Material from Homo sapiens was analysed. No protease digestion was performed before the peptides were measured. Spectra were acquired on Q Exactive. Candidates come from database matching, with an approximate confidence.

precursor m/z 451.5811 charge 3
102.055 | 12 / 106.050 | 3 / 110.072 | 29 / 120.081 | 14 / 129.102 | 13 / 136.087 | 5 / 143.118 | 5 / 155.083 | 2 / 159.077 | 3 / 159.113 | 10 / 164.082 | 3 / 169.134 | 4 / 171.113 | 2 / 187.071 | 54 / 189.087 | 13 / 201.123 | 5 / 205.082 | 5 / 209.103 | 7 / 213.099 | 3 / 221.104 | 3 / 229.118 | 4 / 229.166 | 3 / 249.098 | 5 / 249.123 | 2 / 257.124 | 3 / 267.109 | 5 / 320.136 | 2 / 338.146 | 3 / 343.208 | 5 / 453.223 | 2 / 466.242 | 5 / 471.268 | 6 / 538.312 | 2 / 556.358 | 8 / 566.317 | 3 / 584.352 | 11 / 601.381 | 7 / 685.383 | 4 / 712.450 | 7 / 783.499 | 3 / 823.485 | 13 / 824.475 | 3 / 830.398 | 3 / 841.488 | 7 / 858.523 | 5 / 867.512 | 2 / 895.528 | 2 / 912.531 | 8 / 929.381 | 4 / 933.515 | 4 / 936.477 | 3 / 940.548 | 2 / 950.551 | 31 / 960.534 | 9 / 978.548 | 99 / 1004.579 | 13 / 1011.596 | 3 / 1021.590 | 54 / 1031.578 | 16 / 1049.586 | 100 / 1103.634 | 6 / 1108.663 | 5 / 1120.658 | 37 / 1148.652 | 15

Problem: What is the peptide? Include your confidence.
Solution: SVRQLKEHAVEG
Assignment confidence: 0.99
Not ruled out: -

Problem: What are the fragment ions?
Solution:
m/z 1049.59: b9
m/z 978.55: b8
m/z 187.07: y2-H2O
m/z 1021.59: a9
m/z 1120.66: a10
m/z 950.55: a8
m/z 110.07: imm(H)
m/z 1031.58: b9-H2O
m/z 1148.65: b10
m/z 823.49: b7-H2O
m/z 102.06: imm(E)
m/z 584.35: b5
m/z 159.11: a2
m/z 960.53: b8-H2O
m/z 556.36: a5
m/z 841.49: b7
m/z 209.10: internal HA
m/z 712.45: b6
m/z 471.27: b4
m/z 201.12: internal VE-CO
m/z 343.21: b3
m/z 267.11: internal EH
m/z 143.12: internal AV-CO
m/z 205.08: y2
m/z 466.24: internal KEHA
m/z 249.10: internal EH-H2O
m/z 229.12: internal VE
m/z 338.15: internal EHA
m/z 566.32: b10-NH3(2+)
m/z 320.14: internal EHA-H2O
m/z 171.11: internal AV

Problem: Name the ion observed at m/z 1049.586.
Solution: Peak m/z 1049.586 -> b9: the first 9 residues (SVRQLKEHA), charge 1+.

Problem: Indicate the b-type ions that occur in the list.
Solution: b3, b4, b5, b6, b7, b8, b9 and b10.